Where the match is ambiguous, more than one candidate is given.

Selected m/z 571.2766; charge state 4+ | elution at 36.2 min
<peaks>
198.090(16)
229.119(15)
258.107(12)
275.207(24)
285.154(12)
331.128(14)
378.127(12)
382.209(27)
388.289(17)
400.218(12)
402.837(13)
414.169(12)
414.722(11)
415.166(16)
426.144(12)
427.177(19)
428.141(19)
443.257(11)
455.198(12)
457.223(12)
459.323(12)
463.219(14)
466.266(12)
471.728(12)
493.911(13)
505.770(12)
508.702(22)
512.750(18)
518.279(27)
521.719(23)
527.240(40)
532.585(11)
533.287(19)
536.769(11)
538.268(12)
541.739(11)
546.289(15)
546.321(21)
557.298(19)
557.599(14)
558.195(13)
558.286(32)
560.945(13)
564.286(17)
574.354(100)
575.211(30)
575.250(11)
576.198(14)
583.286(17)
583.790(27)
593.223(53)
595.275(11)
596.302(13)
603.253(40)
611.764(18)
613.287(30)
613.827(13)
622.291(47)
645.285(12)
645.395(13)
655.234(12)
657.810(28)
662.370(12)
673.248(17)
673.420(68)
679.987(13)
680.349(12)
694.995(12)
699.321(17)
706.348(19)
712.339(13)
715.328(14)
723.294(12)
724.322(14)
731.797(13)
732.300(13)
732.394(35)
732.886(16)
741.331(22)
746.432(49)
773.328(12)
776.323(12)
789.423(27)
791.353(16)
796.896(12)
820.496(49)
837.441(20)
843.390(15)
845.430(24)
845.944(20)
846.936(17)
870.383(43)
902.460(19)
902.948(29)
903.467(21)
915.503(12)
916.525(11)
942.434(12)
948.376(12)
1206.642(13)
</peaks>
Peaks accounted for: 574.354 y5; 673.420 y6; 593.223 b5; 820.496 y7; 603.253 b10++; 732.394 y12++; 575.211 b5-H2O; 275.207 y2; 845.430 y14++; 902.460 y15++; 673.248 b6-NH3; 388.289 y3; 576.198 b5-NH3; 712.339 y18+++; 731.797 b12++; 732.300 b12++ iso1; 1206.642 y10; 459.323 y4; 723.294 b12-NH3++; 466.266 y8-H2O++; 378.127 b3
Rank 1: FDDTNPEKEEQEFVDAIKK 99%
Modifications: none
Precursor error: +1.0 ppm
Explained intensity: 30%
Bond coverage: 13 of 18
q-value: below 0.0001
Order not fixed by the main ion series: P6-E7, K8-E9, Q11-E12

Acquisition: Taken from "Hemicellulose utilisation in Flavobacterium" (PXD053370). The sample material stems from Flavobacterium sp. F52. Peptides were produced with trypsin as the protease. These spectra were measured on Orbitrap Fusion.